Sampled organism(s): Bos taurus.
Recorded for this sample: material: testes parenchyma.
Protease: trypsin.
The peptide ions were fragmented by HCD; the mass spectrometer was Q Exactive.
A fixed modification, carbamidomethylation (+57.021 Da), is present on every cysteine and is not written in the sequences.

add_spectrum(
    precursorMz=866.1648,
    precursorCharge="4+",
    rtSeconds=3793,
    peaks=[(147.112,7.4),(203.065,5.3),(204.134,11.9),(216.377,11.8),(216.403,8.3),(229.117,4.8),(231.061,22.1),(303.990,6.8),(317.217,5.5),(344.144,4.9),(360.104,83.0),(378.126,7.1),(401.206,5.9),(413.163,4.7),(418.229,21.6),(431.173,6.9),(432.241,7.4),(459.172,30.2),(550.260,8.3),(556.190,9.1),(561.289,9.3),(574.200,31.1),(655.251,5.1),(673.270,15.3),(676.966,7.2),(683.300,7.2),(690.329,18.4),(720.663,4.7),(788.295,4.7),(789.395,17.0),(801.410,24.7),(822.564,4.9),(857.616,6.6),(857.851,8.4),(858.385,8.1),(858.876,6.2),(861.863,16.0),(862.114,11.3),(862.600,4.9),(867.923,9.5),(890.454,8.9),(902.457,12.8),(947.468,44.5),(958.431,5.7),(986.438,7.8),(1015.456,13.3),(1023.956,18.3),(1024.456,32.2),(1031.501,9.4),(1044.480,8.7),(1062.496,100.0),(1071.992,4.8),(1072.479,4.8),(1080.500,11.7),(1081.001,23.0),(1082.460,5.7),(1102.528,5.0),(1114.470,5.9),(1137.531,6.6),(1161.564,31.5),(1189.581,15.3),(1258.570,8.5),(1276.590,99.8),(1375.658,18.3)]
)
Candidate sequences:
#1 EQFMENHHPVHSATSISNIISAETPNTAPSSK - 0.90
Mods: none
Molecular formula: C147H229N43O52S
Theoretical neutral mass: 3460.6317 Da
Share of listed intensity explained: 22%
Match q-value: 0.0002
Organism: Bos taurus
Order not shown by the fragments: E1-N18, P25-A28, P29-S31
Fragment ions:
m/z 147.112: y1
m/z 401.206: y8(2+)
m/z 418.229: y4
m/z 720.663: b19(3+)
m/z 801.410: y8
m/z 902.457: y9
m/z 958.431: b17-NH3(2+)
m/z 1015.456: b18-NH3(2+)
m/z 1023.956: b18(2+)
m/z 1024.456: b18(2+)+i
m/z 1031.501: y10
m/z 1071.992: b19-NH3(2+)
m/z 1080.500: b19(2+)
m/z 1081.001: b19(2+)+i
m/z 1102.528: y11
m/z 1189.581: y12